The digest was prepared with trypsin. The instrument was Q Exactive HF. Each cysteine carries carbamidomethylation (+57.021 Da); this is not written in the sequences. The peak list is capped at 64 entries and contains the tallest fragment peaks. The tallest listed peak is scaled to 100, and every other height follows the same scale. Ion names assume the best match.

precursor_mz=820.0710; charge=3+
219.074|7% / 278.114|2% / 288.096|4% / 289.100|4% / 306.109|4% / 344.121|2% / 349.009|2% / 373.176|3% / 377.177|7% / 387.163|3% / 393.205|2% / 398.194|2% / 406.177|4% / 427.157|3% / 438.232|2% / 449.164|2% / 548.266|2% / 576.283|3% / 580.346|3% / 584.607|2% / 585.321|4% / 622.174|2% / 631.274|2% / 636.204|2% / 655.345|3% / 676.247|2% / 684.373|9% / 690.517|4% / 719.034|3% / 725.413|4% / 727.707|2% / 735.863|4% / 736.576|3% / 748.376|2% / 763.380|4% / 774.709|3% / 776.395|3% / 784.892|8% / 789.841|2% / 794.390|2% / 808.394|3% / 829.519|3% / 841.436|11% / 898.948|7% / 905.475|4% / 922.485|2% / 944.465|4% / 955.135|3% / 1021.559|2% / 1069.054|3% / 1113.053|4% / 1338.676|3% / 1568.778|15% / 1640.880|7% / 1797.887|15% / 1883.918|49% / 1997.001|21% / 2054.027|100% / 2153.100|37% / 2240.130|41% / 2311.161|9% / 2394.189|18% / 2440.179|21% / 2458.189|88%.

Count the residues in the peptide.
Residues: 23.

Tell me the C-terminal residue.
R, that is, arginine.

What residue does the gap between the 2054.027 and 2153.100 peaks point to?
The residue mass of valine (V) is 99.068, which matches the gap of 99.073.

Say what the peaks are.
2054.027 is y19, 2458.189 is precursor, 1883.918 is y17, 2240.130 is y21, 2153.100 is y20, 1997.001 is y18, 1568.778 is y14, 841.436 is y15++, 684.373 is y6, 2311.161 is y22, 784.892 is y14++, 898.948 is y16++, 306.109 is b3, 387.163 is b4-H2O, 1338.676 is y12, 278.114 is a3, 922.485 is y8, 1021.559 is y9

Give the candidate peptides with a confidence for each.
M(+15.99)ASVGLSDIVMDTTVTHTTIHGR [very high]

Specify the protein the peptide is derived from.
Basement membrane-specific heparan sulfate proteoglycan core protein (Hspg2, Q05793), residues 702 to 724.

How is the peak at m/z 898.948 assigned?
m/z 898.948 is due to y16++, that is, the last 16 residues (DIVMDTTVTHTTIHGR), charge 2+.